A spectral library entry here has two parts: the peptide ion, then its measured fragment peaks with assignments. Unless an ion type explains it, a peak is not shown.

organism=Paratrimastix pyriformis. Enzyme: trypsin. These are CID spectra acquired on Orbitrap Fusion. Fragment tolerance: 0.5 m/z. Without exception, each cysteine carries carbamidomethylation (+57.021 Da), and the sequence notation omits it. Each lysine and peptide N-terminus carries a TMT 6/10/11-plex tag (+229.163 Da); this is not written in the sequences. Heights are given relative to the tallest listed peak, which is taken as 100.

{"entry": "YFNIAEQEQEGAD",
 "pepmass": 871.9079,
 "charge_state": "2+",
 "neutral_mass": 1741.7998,
 "masses": [391.28,519.16,654.29,767.43,776.27,838.47,839.44,862.95,905.27,967.58,976.45,1095.76,1224.72,1352.88,1481.77],
 "heights": [21,19,20,81,55,80,19,30,26,100,37,58,66,32,24],
 "assignment": ["y4","y5","b3","b4","y7","b5","b5 isotope","parent-H2O++","y8","b6","y9","b7","b8","b9","b10"]}
Assignment confidence: firm

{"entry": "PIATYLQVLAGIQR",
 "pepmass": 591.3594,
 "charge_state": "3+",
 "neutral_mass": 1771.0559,
 "masses": [303.25,379.23,416.25,440.36,473.34,474.36,508.68,511.42,544.28,558.30,614.89,650.46,657.37,678.69,735.48,756.49,775.43,884.51,888.64,1016.67],
 "heights": [8,10,10,4,92,4,26,6,43,100,59,93,38,19,46,16,14,5,8,15],
 "assignment": ["y2","y7++","y3","b2","y4","y4 isotope","b7++","b3","y5","b8++","b9++","b10++","y6","b11++","b12++","y7","b5","y8","b6","b7"]}
Assignment confidence: firm

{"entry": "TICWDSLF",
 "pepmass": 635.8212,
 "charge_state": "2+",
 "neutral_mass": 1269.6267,
 "masses": [444.26,604.38,626.77,790.34,905.33,974.57,992.57,1105.66],
 "heights": [15,27,53,33,28,100,68,28],
 "assignment": ["b2","b3","parent-H2O++","b4","b5","b6-H2O","b6","b7"]}
Assignment confidence: firm